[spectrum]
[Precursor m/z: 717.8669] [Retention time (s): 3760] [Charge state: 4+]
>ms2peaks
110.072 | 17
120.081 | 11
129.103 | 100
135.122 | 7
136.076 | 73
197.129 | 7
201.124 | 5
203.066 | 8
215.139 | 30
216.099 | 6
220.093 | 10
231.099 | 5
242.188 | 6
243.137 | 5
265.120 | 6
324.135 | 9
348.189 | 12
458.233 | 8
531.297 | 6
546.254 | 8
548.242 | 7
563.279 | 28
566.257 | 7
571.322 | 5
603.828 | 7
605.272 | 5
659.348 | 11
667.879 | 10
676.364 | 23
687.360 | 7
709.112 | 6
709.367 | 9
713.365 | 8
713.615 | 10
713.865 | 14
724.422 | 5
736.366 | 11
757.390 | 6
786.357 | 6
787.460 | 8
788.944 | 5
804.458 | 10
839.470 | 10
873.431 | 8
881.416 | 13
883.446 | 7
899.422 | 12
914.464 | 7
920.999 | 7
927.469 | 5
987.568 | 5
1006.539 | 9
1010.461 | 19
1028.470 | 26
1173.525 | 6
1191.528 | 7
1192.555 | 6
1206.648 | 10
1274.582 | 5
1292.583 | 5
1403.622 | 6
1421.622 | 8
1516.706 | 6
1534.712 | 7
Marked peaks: y2 +NS = 220.093, y3 +K = 348.189, y5 +SQ = 563.279, y6 +I = 676.364, y7 +K = 804.458, y9 +AM = 1006.539, y11 +TV = 1206.648, y11^2 = 603.828, y12^2 +K = 667.879, y13^2 +L = 724.422, y14^2 +E = 788.944, y15^2 +T = 839.470, y16^2 +Y = 920.999, b2 +EL = 243.137, b5 +GEH = 566.257, b7 +GL = 736.366, b8 +Y = 899.422, b9 +E = 1028.470, b10 +Y = 1191.528, b11 +T = 1292.583, b12 +E = 1421.622, b13 +L = 1534.712, y2-NH3 = 203.066, y4-H2O = 458.233, y5-NH3 = 546.254, b5-H2O = 548.242, b6-H2O = 605.272, b8-H2O = 881.416, b9-H2O = 1010.461, b10-H2O = 1173.525, b11-H2O = 1274.582, b12-H2O = 1403.622, b13-H2O = 1516.706, b15-H2O^2 = 873.431, a2 = 215.139, precursor-H2O^4 = 713.365, precursor-NH3^4 = 713.615, int. TV = 201.124, int. SQ = 216.099, int. TE = 231.099, int. LK = 242.188, int. YT = 265.120, H immonium = 110.072, Y immonium = 136.076, precursor-NH3^4 iso1 = 713.865
Possible sequences:
  ELGEHGLYEYTELKTVAMKISQKNS (prob. 0.99)
Elemental formula: C126H202N32O42S | Monoisotopic mass: 2867.4375 Da | Explained intensity: 69% | Cleavages seen: 16 of 24 | Protein's organism: Mus musculus | Order not shown by the fragments: E1-L2, G3-H5, G6-L7, T15-V16, A17-M18, S21-Q22, N24-S25

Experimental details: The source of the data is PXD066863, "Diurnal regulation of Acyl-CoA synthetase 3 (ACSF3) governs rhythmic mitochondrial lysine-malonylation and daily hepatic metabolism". Biological source: Mus musculus. Sample details: material: liver; genotype: Acsf3 knockdown (sh-Acsf3); time: 21 hour; extract: anti-malonyl-lysine antibody enrichment; spike-in: heavy SILAC liver reference mix. Enzyme used for proteolysis: trypsin. Precursors were fragmented using HCD; instrument: Orbitrap Exploris 480.